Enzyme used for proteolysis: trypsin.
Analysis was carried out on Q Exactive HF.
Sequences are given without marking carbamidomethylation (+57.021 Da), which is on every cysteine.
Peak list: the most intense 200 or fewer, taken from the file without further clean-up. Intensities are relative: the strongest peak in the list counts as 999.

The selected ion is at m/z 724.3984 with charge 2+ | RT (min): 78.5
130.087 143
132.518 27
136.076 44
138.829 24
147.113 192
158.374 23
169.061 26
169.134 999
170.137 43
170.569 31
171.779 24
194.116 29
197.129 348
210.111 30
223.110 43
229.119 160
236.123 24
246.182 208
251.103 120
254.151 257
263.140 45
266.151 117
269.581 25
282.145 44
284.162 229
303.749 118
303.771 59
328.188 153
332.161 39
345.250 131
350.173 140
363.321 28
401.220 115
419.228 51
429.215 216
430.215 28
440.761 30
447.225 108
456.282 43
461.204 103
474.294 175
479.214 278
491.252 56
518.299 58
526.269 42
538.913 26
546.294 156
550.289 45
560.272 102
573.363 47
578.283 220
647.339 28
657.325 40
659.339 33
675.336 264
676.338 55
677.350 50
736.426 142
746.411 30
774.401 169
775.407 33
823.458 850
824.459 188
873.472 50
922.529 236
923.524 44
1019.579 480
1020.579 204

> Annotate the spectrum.
147.113	y1
246.182	y2
345.250	y3
474.294	y4
573.363	y5
736.426	y6
823.458	y7
922.529	y8
1019.579	y9
169.061	b2
282.145	b3
429.215	b4
526.269	b5
130.087	y1-NH3
456.282	y4-H2O
254.151	a3
401.220	a4
169.134	int PV-CO
197.129	int PV
223.110	int SY-CO
229.119	int VE
251.103	int SY
263.140	int YV
266.151	int PVS-H2O
284.162	int PVS
328.188	int VEV
332.161	int VSY-H2O
350.173	int VSY
447.225	int PVSY
479.214	int SYVE
491.252	int YVEV
546.294	int PVSYV
675.336	int PVSYVE
136.076	immonium Y
170.137	int PV-CO isotope
430.215	b4 isotope
676.338	int PVSYVE isotope
824.459	y7 isotope
923.524	y8 isotope
1020.579	y9 isotope

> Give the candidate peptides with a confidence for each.
[Gln->pyro-Glu]-QGIFPVSYVEVVK 99%

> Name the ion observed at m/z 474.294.
The peak at m/z 474.294 comes from y4, that is, the last 4 residues (EVVK), charge 1+.

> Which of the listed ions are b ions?
b2, b3, b4 and b5.